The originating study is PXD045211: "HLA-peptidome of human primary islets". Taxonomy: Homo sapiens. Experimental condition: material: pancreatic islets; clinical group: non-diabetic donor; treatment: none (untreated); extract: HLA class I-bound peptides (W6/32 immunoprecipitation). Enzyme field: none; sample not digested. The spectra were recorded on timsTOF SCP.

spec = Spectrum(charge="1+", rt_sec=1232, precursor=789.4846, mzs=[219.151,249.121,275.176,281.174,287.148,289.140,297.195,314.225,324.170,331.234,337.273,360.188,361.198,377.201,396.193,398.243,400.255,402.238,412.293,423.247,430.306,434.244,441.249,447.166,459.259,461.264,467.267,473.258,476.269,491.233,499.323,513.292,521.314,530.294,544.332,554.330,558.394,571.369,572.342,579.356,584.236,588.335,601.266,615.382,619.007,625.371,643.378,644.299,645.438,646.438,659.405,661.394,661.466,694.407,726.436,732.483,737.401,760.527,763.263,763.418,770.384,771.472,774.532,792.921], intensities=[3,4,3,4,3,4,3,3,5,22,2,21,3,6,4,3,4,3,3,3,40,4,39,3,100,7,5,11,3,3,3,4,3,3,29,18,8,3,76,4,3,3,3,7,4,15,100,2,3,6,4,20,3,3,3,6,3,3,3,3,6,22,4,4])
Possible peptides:
#1 GSSKVLAK 0.99
Mods: none
Formula: C34H64N10O11
Mass error: +2.2 ppm
Matched intensity: 68%
Protein: 1-acyl-sn-glycerol-3-phosphate acyltransferase gamma (AGPAT3, Q9NRZ7)
Residues: 116-123
Taxon: Homo sapiens
Order not shown by the fragments: G1-S2
Ions assigned:
331.234 y3
430.306 y4
558.394 y5
645.438 y6
360.188 b4
459.259 b5
572.342 b6
643.378 b7
412.293 y4-H2O
441.249 b5-H2O
554.330 b6-H2O
625.371 b7-H2O
615.382 a7
771.472 p-H2O
402.238 int. SSKV
361.198 b4 iso1